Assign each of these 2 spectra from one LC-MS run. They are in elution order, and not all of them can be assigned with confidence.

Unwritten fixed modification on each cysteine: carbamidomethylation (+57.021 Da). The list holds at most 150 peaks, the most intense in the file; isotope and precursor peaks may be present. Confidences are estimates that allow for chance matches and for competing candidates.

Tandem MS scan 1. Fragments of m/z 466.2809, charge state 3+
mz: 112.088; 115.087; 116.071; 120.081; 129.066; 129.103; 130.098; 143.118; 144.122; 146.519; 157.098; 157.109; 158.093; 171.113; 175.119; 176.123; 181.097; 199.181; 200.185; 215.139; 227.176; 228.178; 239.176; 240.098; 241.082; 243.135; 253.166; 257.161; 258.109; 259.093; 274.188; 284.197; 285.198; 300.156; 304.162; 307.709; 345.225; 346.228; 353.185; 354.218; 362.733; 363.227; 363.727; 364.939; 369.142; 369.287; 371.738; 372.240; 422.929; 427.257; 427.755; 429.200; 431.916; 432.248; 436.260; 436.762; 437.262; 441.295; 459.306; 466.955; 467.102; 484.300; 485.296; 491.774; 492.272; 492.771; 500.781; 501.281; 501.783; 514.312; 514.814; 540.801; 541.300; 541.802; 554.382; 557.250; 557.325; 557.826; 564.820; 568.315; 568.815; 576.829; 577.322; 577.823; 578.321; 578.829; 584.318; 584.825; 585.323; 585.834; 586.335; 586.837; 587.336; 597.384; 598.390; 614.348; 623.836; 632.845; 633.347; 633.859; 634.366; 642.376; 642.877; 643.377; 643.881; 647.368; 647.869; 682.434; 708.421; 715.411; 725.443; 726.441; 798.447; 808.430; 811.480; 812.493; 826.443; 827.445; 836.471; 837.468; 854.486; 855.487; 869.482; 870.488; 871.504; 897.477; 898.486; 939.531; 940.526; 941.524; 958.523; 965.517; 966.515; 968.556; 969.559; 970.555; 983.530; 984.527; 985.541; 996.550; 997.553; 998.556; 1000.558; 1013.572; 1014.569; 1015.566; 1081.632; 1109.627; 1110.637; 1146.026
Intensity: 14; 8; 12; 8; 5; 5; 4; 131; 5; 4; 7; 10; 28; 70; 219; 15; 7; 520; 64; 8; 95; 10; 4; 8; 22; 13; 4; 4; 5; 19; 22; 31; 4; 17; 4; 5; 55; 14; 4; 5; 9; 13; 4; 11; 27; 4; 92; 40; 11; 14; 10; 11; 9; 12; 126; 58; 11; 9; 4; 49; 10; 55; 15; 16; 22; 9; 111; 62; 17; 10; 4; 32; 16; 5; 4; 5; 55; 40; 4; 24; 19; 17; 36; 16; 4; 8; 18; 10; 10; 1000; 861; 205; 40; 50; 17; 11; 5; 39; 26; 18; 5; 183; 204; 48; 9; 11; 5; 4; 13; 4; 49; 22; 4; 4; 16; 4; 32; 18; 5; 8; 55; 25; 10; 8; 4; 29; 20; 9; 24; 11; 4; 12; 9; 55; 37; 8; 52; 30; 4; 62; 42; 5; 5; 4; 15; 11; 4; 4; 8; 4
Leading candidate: LLGLEEQLRAVR
Match probability: 99%
Other contenders: n/a
Precursor error: +0.8 ppm
Bonds covered: 10 of 11
Explained peaks: 585.834 (y(10)++); 586.335 (y(10)++ isotope); 199.181 (a(2)); 175.119 (y(1)); 586.837 (y(10)++ 2nd isotope); 642.877 (y(11)++ isotope); 642.376 (y(11)++); 143.118 (int LG-CO); 436.260 (y(7)++); 500.781 (y(8)++); 227.176 (b(2)); 371.738 (y(6)++); 171.113 (int LG); 200.185 (a(2) isotope); 501.281 (y(8)++ isotope); 436.762 (y(7)++ isotope); 345.225 (y(3)); 557.325 (y(9)++); 854.486 (y(7)-NH3); 484.300 (y(4)-NH3); 983.530 (y(8)-NH3); 597.384 (y(5)-NH3); 725.443 (y(6)-NH3); 643.377 (y(11)++ 2nd isotope); 557.826 (y(9)++ isotope); 587.336 (y(10)++ 3rd isotope); 372.240 (y(6)++ isotope); 577.322 (y(10)-NH3++); 284.197 (b(3)); 984.527 (y(8)-NH3 isotope); 158.093 (y(1)-NH3); 855.487 (y(7)-NH3 isotope); 726.441 (y(6)-NH3 isotope); 241.082 (int EE-H2O); 274.188 (y(2)); 492.272 (y(8)-NH3++); 259.093 (int EE); 633.859 (y(11)-NH3++); 576.829 (y(10)-H2O++); 501.783 (y(8)++ 2nd isotope); 598.390 (y(5)-NH3 isotope); 300.156 (int GLE); 577.823 (y(10)-NH3++ isotope); 491.774 (y(8)-H2O++); 176.123 (y(1) isotope); 346.228 (y(3) isotope); 427.257 (y(7)-H2O++); 112.088 (imm R-NH3); 363.227 (y(6)-NH3++); 243.135 (int LE); 437.262 (y(7)++ 2nd isotope); 429.200 (int GLEE); 228.178 (b(2) isotope); 157.109 (y(1)-H2O); 427.755 (y(7)-H2O++ isotope); 643.881 (y(11)++ 3rd isotope); 492.771 (y(8)-NH3++ isotope); 215.139 (int LE-CO); 240.098 (int EQ-H2O); 1000.558 (y(8)); 144.122 (int LG-CO isotope); 634.366 (y(11)-NH3++ isotope); 258.109 (int EQ); 307.709 (y(5)++); 363.727 (y(6)-NH3++ isotope); 871.504 (y(7)); 578.321 (y(10)-NH3++ 2nd isotope); 257.161 (y(2)-NH3); 285.198 (b(3) isotope)

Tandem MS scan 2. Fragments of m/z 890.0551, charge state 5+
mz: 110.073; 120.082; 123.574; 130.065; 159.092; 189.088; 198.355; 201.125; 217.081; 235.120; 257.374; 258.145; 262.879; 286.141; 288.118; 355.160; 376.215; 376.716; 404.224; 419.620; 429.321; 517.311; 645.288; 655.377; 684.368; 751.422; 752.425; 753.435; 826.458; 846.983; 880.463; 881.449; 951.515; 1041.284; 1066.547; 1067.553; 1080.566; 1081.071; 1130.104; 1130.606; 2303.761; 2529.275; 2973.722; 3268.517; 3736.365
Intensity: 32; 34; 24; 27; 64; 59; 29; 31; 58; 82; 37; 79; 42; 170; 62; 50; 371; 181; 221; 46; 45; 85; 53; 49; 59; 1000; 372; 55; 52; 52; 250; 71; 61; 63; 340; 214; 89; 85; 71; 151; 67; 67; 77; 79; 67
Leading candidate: DGLSEAAAQSRLQSQMSGQQLVEQSHVVLSTLWEPHITQR selected as M+1
Match probability: 60%
Other contenders: something unlisted 40%
Explained peaks: 751.422 (y(6)); 752.425 (y(6) isotope); 376.215 (y(6)++); 1066.547 (y(8)); 880.463 (y(7)); 404.224 (y(3)); 1067.553 (y(8) isotope); 376.716 (y(6)++ isotope); 286.141 (b(3)); 1130.606 (y(19)++ isotope); 1080.566 (y(18)++); 1081.071 (y(18)++ isotope); 517.311 (y(4)); 235.120 (int PH); 258.145 (a(3)); 1130.104 (y(19)++); 159.092 (imm W); 288.118 (int SEA); 189.088 (int ST); 217.081 (int SE); 753.435 (y(6) 2nd isotope); 355.160 (b(4)-H2O); 110.073 (imm H); 201.125 (int LS)

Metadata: Origin (species): Homo sapiens. Digestion was done with trypsin. The fragmentation method was HCD.